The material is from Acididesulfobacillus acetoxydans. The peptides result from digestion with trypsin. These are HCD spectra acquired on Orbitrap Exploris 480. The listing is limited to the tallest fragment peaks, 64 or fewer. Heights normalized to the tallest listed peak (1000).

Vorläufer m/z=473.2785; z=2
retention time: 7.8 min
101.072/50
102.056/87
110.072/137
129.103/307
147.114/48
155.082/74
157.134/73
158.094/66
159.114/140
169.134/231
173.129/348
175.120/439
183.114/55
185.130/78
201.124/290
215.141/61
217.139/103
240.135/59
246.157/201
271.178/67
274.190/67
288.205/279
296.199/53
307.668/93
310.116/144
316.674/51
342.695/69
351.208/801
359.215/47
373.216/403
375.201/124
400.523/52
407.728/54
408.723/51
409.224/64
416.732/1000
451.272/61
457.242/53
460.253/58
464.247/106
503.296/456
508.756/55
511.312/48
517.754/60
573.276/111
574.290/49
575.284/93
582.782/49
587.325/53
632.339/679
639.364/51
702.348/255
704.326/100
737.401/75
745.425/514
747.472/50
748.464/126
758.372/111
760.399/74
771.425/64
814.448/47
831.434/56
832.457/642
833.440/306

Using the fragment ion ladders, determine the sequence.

At charge 2+, a precursor m/z of 473.2785 gives a neutral mass of 944.542 Da.

Here is the y series, read from the C-terminus and starting from water plus a proton (19.018):
y1 175.120: +156.102 = R
y2 246.157: +71.037 = A
y3 375.201: +129.044 = E
y4 503.296: +128.095 = K
y5 632.339: +129.043 = E
y6 745.425: +113.086 = L/I
y7 832.457: +87.032 = S
Remaining mass between the last y ion and MH+: 113.09 = L/I

The b series is read from the N-terminus and starts from a proton (1.007):
b2 201.124: +200.117 = a gap (could be L/I + S, or T + V, in either order)
b 771.425: +570.301 = a gap, left open
Gap between the last b ion and the whole peptide (MH+, less water): 156.11 = R

Calculated mass 944.529 Da; matched peptide ISLEKEAR. The steps do not tell L from I, so the letters chosen there are not shown by the ladders.

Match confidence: 90%
Assigned peaks:
  102.056 imm E
  158.094 y1-NH3
  173.129 a2
  175.120 y1
  183.114 b2-H2O
  201.124 b2
  246.157 y2
  296.199 b3-H2O
  307.668 y5-H2O^2
  316.674 y5^2
  373.216 y6^2
  375.201 y3
  407.728 y7-H2O^2
  416.732 y7^2
  503.296 y4
  632.339 y5
  745.425 y6
  771.425 b7
  814.448 y7-H2O
  832.457 y7